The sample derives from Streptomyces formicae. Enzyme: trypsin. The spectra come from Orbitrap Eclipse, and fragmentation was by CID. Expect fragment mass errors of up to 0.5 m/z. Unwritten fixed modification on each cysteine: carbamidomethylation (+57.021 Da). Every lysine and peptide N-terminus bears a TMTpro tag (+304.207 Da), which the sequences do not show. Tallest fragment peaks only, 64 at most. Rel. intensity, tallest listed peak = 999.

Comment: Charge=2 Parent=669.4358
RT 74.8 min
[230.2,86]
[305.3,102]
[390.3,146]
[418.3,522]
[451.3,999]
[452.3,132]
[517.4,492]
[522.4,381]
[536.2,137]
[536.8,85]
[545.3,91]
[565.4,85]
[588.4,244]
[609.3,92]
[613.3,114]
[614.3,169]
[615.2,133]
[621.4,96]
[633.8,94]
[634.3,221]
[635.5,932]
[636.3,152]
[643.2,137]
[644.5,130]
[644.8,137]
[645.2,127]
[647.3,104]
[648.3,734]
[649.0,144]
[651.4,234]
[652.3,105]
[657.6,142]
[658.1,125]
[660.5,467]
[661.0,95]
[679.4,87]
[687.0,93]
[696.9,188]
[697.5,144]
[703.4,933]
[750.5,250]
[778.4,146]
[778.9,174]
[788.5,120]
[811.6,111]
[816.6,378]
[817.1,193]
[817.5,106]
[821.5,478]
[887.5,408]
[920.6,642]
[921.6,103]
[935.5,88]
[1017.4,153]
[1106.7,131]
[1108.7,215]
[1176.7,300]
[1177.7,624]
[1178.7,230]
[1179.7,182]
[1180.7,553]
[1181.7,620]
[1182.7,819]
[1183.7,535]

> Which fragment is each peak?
{"451.3": "y1", "522.4": "y2", "635.5": "y3", "750.5": "y4", "821.5": "y5", "920.6": "y6", "418.3": "b1", "517.4": "b2", "588.4": "b3", "703.4": "b4", "816.6": "b5", "887.5": "b6", "390.3": "a1", "788.5": "a5", "660.5": "precursor-H2O++", "452.3": "y1 isotope", "636.3": "y3 isotope", "921.6": "y6 isotope"}

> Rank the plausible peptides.
1) LVADLAK (99%)

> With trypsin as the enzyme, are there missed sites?
The peptide contains none.